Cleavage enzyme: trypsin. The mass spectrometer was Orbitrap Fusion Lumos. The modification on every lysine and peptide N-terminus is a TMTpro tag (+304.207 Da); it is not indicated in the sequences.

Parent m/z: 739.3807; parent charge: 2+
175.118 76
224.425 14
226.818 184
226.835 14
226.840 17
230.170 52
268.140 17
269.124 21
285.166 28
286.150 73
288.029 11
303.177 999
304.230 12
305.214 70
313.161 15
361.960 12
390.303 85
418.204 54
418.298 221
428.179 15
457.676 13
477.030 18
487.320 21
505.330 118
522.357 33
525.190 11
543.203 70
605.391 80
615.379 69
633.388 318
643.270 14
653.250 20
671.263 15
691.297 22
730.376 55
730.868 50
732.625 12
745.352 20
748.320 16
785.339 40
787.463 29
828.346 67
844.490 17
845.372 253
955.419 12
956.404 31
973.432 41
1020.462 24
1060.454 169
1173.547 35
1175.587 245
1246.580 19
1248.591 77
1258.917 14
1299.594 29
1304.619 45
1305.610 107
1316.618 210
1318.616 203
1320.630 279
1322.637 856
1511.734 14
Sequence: LSQPGGSEDQR
Confidence in the match: confident, 99%
PTMs: only the fixed ones; Theoretical neutral mass: 1476.7493 Da; Matched intensity: 57%; Bonds covered: 9 of 10; Observed mass: 1476.747 Da; Order taken from the database: S7-E8
Peak assignments:
| m/z | ion |
|---|---|
| 175.118 | y1 |
| 285.166 | y2-H2O |
| 286.150 | y2-NH3 |
| 303.177 | y2 |
| 305.214 | cleaved tag |
| 390.303 | a1 |
| 418.204 | y3 |
| 418.298 | b1 |
| 428.179 | int PGGSE |
| 487.320 | b2-H2O |
| 505.330 | b2 |
| 543.203 | int PGGSED |
| 605.391 | a3 |
| 615.379 | b3-H2O |
| 633.388 | b3 |
| 691.297 | y6 |
| 730.376 | precursor-H2O^2+ |
| 730.868 | precursor-NH3^2+ |
| 748.320 | y7 |
| 787.463 | b5 |
| 828.346 | y8-NH3 |
| 844.490 | b6 |
| 845.372 | y8 |
| 955.419 | y9-H2O |
| 956.404 | y9-NH3 |
| 973.432 | y9 |
| 1060.454 | y10 |
| 1175.587 | b9 |